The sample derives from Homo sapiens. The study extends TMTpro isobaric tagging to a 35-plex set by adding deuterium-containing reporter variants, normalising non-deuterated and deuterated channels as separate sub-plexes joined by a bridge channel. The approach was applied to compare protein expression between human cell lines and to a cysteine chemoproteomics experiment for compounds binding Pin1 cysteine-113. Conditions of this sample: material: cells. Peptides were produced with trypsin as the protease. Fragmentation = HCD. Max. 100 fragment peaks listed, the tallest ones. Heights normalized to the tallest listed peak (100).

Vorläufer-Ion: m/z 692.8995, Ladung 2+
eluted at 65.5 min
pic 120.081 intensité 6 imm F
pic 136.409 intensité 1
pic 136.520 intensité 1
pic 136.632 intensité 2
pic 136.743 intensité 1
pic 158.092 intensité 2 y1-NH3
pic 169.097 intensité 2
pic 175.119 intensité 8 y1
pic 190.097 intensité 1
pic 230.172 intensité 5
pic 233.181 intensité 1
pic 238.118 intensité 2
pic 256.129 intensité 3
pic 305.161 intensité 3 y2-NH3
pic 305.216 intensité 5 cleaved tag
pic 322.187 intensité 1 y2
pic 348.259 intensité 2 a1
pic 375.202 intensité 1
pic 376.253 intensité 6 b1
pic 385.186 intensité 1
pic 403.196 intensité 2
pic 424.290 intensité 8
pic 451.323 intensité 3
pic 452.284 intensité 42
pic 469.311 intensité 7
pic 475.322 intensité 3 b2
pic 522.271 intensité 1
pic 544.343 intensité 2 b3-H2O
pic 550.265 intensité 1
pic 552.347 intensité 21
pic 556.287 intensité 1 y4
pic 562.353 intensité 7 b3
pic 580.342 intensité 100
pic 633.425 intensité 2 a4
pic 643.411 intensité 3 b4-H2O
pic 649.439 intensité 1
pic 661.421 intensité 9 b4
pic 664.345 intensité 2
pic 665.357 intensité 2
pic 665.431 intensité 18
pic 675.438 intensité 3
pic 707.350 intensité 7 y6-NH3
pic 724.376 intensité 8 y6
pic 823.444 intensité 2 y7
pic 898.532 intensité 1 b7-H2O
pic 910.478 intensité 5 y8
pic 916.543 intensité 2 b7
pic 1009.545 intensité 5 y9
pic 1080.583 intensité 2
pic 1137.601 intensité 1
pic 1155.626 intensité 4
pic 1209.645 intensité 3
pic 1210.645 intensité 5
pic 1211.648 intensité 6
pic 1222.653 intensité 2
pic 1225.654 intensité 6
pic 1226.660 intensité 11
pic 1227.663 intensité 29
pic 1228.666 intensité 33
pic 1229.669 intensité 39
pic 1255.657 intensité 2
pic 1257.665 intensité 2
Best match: [+304.2071]-AVSVPASFFR [99%]
Elemental formula: C59[13C]7H102N14[15N]2O16
Precursor error: +0.7 ppm
Explained intensity: 19%
Protein match: Insulin receptor substrate 4 (IRS4, O14654)
Taxon: Homo sapiens
Neutral mass: 1383.784 Da
Order not fixed by the main ion series: P5-A6